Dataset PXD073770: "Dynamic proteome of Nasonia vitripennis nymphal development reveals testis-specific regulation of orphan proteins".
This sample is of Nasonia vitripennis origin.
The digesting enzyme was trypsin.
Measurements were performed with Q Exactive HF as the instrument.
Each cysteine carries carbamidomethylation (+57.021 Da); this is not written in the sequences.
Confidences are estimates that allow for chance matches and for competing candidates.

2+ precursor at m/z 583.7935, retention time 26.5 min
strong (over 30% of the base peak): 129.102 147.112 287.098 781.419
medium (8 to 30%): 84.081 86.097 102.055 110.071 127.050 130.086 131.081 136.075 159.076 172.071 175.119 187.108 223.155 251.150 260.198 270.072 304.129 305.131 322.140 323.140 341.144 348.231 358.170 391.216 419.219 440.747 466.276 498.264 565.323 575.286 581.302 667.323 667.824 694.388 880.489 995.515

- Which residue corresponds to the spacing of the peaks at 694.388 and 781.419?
  The step is 87.031; serine (S) has residue mass 87.032 and matches it.

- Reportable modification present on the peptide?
  No, there is none to report.

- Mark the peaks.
  84.081: Imm-K-NH3
86.097: Imm-L/I
136.075: Imm-Y
172.071: b2
175.119: y1
187.108: internal VS
270.072: b3-NH3
287.098: b3
391.216: y6 2+
440.747: y7 2+
466.276: y3
498.264: y8 2+
581.302: y4
694.388: y5
781.419: y6
880.489: y7
995.515: y8

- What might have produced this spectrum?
  GNDVSLDKYR
Confidence in the match: high
Competing matches: none in contention

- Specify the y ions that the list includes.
  y1, y3, y4, y5, y6, y7 and y8.

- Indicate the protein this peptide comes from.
  Glutathione peroxidase (100114603, A0A7M7G8T9), residues 60 to 69.